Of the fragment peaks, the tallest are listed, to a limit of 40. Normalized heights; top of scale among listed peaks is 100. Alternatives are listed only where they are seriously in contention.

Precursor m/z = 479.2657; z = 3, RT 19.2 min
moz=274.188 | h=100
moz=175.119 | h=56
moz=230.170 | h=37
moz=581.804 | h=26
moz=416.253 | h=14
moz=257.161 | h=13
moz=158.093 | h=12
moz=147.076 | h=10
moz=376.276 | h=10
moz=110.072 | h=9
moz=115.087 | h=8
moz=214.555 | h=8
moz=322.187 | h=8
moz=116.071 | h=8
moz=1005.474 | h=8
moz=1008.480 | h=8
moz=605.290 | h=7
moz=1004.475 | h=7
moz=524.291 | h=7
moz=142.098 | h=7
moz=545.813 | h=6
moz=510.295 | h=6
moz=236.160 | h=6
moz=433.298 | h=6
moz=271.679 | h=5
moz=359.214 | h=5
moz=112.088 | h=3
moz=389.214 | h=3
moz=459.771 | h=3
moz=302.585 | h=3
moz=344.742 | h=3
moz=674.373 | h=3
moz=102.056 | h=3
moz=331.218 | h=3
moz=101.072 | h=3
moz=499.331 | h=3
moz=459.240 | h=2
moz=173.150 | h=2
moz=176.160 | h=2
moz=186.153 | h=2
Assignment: [TMT6plex]-EK[TMT6plex]DSEDVR
Match confidence: 99%
Next best: none
PTMs: a TMT 6/10/11-plex tag on the N-terminus and a TMT 6/10/11-plex tag on K2
Molecular formula: C54[13C]8H104N14[15N]2O22
Matched intensity: 67%
Bonds covered: 6 of 7
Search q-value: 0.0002
Source protein: La-related protein 4 (Larp4, Q8BWW4)
Position in protein: 509-516
Measured neutral mass: 1434.775 Da
Order taken from the database: K2-D3
Peak identities: 274.188: y2; 175.119: y1; 230.170: intact tag; 581.804: b6++; 416.253: b3++; 257.161: y2-NH3; 158.093: y1-NH3; 605.290: y5; 524.291: b5++; 359.214: b1; 112.088: imm R-NH3; 389.214: y3; 459.771: b4++; 102.056: imm E; 331.218: a1

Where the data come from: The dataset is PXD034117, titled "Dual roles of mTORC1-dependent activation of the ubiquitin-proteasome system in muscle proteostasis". Material from Mus musculus was analysed. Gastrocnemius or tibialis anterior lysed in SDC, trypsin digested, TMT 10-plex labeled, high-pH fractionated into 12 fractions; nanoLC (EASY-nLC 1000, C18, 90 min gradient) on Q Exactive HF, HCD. Recorded for this sample: material: skeletal muscle. The proteins were cleaved with trypsin. Data were collected on Q Exactive HF.